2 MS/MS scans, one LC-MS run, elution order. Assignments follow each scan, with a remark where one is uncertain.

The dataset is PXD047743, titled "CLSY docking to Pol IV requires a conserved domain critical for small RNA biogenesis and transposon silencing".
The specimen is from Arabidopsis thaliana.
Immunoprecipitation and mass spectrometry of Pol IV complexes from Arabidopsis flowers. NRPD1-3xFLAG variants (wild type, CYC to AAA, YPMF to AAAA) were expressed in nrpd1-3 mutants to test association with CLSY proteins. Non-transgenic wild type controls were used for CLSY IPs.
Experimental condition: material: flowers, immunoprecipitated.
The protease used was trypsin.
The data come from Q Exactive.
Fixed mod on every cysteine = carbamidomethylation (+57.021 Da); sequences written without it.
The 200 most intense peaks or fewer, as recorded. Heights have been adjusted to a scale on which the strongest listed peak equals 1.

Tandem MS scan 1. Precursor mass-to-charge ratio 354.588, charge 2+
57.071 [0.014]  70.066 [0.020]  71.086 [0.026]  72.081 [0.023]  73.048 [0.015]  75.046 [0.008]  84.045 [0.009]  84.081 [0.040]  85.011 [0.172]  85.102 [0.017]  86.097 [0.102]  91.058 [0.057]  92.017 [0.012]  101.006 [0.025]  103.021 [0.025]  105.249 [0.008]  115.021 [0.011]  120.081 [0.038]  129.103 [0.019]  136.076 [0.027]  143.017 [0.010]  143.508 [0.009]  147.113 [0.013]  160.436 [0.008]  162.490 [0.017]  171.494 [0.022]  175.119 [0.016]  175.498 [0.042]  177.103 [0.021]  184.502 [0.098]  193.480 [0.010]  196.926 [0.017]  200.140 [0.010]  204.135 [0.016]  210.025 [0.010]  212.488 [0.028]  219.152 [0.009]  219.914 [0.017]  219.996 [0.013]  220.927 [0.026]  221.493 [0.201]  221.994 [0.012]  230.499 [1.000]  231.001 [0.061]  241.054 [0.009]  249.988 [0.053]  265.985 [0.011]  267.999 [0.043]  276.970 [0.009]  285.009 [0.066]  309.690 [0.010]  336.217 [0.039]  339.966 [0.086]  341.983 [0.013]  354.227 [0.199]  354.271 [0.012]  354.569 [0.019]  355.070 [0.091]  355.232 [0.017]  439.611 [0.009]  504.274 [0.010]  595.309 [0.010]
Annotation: no assignments
Peptide: no reliable match

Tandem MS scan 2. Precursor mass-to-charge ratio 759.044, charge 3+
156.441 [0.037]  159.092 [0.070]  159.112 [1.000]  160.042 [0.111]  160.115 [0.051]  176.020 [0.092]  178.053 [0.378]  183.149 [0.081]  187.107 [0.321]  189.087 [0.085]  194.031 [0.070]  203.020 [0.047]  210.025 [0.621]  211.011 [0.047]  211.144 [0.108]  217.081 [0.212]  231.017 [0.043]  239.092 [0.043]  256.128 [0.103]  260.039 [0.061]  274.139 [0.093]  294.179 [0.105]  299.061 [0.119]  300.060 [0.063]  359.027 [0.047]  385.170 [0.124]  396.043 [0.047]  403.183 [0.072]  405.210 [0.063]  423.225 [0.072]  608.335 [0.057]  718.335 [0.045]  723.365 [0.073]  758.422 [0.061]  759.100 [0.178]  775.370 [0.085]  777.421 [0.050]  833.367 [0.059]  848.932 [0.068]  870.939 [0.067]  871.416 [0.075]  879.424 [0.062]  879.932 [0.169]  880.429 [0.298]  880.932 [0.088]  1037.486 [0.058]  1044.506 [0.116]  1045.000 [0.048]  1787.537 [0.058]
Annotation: no assignments
Peptide: unidentified